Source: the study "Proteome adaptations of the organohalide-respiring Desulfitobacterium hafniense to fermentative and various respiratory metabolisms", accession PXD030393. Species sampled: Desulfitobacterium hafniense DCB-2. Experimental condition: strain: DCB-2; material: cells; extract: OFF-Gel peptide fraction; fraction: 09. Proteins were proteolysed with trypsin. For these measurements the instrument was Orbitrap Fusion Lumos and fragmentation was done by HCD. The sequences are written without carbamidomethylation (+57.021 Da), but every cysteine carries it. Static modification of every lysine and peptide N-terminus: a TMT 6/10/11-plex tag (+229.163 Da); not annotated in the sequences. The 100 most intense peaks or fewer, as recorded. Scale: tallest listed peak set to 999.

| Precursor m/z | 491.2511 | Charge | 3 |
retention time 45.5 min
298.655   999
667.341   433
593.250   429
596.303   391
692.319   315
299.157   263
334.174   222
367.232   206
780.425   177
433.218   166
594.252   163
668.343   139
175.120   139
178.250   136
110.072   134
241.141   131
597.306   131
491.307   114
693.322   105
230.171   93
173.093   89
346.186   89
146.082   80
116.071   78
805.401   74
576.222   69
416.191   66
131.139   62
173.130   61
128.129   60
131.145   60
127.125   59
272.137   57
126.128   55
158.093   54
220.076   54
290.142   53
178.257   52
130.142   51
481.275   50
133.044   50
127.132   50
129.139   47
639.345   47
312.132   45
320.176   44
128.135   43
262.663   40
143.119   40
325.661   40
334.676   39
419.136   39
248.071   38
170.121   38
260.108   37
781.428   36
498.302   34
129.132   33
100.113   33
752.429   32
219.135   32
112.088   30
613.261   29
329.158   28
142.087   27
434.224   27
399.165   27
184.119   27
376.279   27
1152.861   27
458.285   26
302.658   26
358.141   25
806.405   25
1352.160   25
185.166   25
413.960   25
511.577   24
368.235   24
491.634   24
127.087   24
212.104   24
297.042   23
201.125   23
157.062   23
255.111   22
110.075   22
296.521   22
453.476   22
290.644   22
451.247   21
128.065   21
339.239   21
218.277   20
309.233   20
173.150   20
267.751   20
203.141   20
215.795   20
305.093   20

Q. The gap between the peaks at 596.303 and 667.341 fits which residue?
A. Spacing 71.038 -> alanine (A), residue mass 71.037.

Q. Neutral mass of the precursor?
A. The expression (m/z − 1.00728) × 3 evaluates to 1470.731 Da.

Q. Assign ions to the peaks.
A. [(175.120, "y1"), (346.186, "y3"), (433.218, "y4"), (593.250, "y5"), (692.319, "y6"), (805.401, "y7"), (367.232, "b1"), (184.119, "b1^2+"), (481.275, "b2"), (241.141, "b2^2+"), (596.303, "b3"), (298.655, "b3^2+"), (667.341, "b4"), (334.174, "b4^2+"), (780.425, "b5"), (158.093, "y1-NH3"), (272.137, "y2-NH3"), (329.158, "y3-NH3"), (416.191, "y4-NH3"), (576.222, "y5-NH3"), (290.142, "b3-NH3^2+"), (325.661, "b4-NH3^2+"), (339.239, "a1"), (639.345, "a4"), (752.429, "a5"), (220.076, "CS-CO internal"), (248.071, "CS internal"), (260.108, "VC internal"), (305.093, "CSG internal"), (419.136, "CSGN internal"), (110.072, "H immonium"), (112.088, "R-NH3 immonium"), (133.044, "C(cam) immonium"), (230.171, "tag ion"), (126.128, "reporter"), (127.125, "reporter"), (127.132, "reporter"), (128.129, "reporter"), (128.135, "reporter"), (129.132, "reporter"), (129.139, "reporter"), (130.142, "reporter"), (131.139, "reporter"), (131.145, "reporter"), (290.644, "b3-NH3^2+ isotope"), (299.157, "b3^2+ isotope"), (334.676, "b4^2+ isotope"), (368.235, "b1 isotope"), (434.224, "y4 isotope"), (594.252, "y5 isotope"), (597.306, "b3 isotope"), (668.343, "b4 isotope"), (693.322, "y6 isotope"), (781.428, "b5 isotope"), (806.405, "y7 isotope")]

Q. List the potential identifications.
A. HNDALVCSGNR (99%)

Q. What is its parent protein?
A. Uncharacterized protein (Dhaf_1105, B8FZU1), residues 32 to 42.

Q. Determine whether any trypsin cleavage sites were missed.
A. There are none.